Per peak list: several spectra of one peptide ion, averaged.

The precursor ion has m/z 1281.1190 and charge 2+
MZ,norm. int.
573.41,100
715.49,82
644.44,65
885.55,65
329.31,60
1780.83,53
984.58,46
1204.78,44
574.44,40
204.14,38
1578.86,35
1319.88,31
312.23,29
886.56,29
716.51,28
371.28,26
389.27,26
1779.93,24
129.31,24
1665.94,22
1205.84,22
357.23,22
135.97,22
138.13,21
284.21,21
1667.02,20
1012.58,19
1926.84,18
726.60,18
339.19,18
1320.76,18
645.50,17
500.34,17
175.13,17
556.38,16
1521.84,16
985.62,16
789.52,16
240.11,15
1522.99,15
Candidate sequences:
1. VSSTIFFNSGSDDGYVGIAAPFPGR - 99%
Calculated mass: 2560.2234 Da
Intensity explained: 76%
Backbone bonds with an ion: 14 of 24
Residues whose order the peaks leave open: V1-F6, S11-D12, G14-Y15, G17-I18, P21-F22, P23-G24
Fragment matches:
135.97 imm(Y)
175.13 y1
312.23 y3-NH3
329.31 y3
357.23 b4-H2O
556.38 y5-NH3
573.41 y5
574.44 y5 M+1
644.44 y6
645.50 y6 M+1
715.49 y7
716.51 y7 M+1
885.55 y9
886.56 y9 M+1
984.58 y10
985.62 y10 M+1
1012.58 a10
1204.78 y12
1205.84 y12 M+1
1319.88 y13
1320.76 y13 M+1
1521.84 y15
1522.99 y15 M+1
1578.86 y16
1665.94 y17
1667.02 y17 M+1
1779.93 y18
1926.84 y19

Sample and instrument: The biological material was derived from Zea mays. The technique used to fragment the peptides was HCD. Fragment tolerance: 0.5 m/z.